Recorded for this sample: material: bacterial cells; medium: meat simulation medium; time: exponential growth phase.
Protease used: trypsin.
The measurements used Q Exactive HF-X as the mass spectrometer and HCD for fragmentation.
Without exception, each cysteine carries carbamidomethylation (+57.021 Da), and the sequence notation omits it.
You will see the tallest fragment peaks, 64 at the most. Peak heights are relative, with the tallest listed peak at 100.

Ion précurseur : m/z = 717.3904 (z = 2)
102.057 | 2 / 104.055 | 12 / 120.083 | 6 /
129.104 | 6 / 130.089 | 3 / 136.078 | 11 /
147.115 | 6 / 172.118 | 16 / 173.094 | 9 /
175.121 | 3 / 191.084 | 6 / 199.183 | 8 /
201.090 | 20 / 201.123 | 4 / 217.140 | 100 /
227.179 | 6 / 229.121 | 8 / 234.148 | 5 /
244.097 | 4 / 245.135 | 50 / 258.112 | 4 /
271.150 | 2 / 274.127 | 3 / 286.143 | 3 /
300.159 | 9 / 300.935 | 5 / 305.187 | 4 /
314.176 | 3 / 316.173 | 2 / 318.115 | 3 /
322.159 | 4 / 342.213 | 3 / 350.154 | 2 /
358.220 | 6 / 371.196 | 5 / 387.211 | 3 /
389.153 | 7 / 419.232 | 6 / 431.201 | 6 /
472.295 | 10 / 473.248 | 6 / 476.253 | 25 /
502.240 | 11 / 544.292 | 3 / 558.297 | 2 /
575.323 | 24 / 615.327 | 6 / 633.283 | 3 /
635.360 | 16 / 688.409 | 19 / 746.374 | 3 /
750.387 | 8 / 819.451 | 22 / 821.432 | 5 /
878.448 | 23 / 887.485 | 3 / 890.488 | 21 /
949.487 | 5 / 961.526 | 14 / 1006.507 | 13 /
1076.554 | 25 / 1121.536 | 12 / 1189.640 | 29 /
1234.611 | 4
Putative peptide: MILDAAMIVGNASK
Chance of being right: 99%
Formula: C61H108N16O19S2 | Theoretical neutral mass: 1432.7418 Da | Cleavages seen: 12 of 13 | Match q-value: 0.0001 | Measured neutral mass: 1432.766 Da | Order not fixed by the main ion series: M1-I2
Assigned peaks:
Imm-M	104.06
y1-18	129.10
y1-17	130.09
y1	147.12
int IL-28	199.18
a2	217.14
int IL	227.18
int LD	229.12
y2	234.15
b2	245.14
int DAA	258.11
int AAM	274.13
int LDA	300.16
y3	305.19
int AMI	316.17
b3	358.22
int LDAA	371.20
int AAMI	387.21
int DAAM	389.15
y4	419.23
b4	473.25
y5	476.25
b5	544.29
y6-17	558.30
y6	575.32
b6	615.33
y7	688.41
b7	746.37
y8	819.45
y9	890.49
y10	961.53
y11	1076.55
y12	1189.64